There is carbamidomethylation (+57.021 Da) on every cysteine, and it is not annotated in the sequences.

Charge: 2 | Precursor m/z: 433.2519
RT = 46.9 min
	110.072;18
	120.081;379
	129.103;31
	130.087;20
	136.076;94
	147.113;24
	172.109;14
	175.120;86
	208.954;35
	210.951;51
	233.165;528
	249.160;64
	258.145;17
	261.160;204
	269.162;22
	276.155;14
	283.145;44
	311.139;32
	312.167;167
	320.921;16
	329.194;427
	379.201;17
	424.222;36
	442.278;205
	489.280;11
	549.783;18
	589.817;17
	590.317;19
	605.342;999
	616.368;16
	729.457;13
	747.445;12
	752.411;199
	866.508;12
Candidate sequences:
  LFYIPGR: secure, 99%
PTMs: none | Chemical formula: C43H64N10O9 | Mass error: +4.0 ppm | Matched intensity: 88% | Cleavages seen: 5 of 6 | Order taken from the database: P5-G6
Matched peaks: 120.08 = immonium F, 136.08 = immonium Y, 175.12 = y1, 233.17 = a2, 261.16 = b2, 283.15 = internal FY-28, 311.14 = internal FY, 312.17 = y3-17, 329.19 = y3, 424.22 = b3, 442.28 = y4, 605.34 = y5, 752.41 = y6

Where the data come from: The sample was sourced from Homo sapiens. Precursor fragmentation: HCD.